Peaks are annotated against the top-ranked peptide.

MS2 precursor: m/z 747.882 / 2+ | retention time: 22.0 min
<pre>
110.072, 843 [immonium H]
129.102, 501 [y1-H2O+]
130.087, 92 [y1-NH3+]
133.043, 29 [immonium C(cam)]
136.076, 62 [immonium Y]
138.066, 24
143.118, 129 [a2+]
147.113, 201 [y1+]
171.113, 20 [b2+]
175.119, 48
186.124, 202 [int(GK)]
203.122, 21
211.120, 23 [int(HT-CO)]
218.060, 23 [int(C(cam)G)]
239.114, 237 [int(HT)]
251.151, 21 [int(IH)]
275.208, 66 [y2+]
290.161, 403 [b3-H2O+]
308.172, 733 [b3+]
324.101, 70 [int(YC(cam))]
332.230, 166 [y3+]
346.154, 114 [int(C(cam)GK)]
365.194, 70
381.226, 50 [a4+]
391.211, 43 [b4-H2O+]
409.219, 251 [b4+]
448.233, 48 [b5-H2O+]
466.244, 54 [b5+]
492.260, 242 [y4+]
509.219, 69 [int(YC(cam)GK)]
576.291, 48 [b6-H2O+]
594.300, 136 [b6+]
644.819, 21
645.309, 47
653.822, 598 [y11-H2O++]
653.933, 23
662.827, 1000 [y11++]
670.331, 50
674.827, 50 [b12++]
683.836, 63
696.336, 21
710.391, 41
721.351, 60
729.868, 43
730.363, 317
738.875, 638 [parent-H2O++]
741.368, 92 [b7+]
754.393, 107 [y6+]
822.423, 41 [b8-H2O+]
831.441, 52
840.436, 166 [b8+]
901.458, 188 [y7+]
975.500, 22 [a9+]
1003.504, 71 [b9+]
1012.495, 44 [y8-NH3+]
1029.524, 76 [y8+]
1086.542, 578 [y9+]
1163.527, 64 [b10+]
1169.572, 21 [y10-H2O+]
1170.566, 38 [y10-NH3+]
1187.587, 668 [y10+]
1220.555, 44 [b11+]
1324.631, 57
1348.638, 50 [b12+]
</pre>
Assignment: GIHTGQFVYC(cam)GKK
Confidence in the match: 0.99
Monoisotopic mass: 1493.7449 Da; Matched intensity: 91%; Backbone bonds with an ion: 11 of 12; From protein: Large ribosomal subunit protein uL2 (RPL8, P62917); Location: 81-93; Neutral mass: 1493.749 Da

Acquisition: Species: Homo sapiens. Experimental condition: strain: HUVEC; material: endothelial cell lysate immunoprecipitate; method: nanoLC-MS/MS Q Exactive, label-free DDA. The experiment used HCD for fragmentation.